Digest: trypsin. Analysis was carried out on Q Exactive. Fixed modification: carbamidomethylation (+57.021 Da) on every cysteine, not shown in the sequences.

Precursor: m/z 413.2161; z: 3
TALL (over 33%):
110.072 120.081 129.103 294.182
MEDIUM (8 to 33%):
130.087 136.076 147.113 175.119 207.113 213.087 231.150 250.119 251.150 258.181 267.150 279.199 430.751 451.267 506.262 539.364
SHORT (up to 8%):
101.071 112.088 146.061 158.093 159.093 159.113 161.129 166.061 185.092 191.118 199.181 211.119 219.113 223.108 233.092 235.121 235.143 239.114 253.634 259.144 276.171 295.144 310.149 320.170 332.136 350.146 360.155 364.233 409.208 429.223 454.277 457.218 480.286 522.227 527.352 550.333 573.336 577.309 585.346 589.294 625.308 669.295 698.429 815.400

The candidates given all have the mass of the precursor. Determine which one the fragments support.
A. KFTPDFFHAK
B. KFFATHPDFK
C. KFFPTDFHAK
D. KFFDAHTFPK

Option B. b and y ion matches: 3 for A, 7 for B, 3 for C and 3 for D.

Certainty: secure
Identified fragments: 120.081 = imm(F); 129.103 = y1-H2O; 110.072 = imm(H); 294.182 = y2; 147.113 = y1; 130.087 = y1-NH3; 506.262 = y4; 213.087 = PD internal; 267.150 = FF-CO internal; 239.114 = TH internal; 409.208 = y3; 276.171 = b2; 295.144 = FF internal; 815.400 = y7; 191.118 = FA-CO internal; 219.113 = FA internal; 360.155 = PDF internal; 211.119 = TH-CO internal; 310.149 = ATH internal; 235.121 = HP internal; 259.144 = b2-NH3; 185.092 = PD-CO internal; 625.308 = y5-H2O; 577.309 = b5-H2O; 350.146 = HPD internal; 253.634 = y4^2+; 457.218 = FATH internal